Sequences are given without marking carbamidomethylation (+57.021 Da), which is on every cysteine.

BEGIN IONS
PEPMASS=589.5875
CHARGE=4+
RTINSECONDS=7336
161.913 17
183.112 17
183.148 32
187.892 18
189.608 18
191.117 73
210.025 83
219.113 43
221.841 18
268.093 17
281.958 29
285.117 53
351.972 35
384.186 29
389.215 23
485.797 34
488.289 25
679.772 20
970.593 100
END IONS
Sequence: AFIGVVSNPVNSTVPIAAETLKK
ID confidence: 60%
Alternatives: anything else 40%
Neutral mass: 2354.321 Da
Ions assigned: a2 = 191.12; b2 = 219.11; b4 = 389.22; y9^2 = 485.80; b5 = 488.29; y9 = 970.59

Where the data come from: The study's record names Leishmania tarentolae and Trypanosoma cruzi cruzi. Cleavage enzyme: trypsin. The measurements were made on Q Exactive.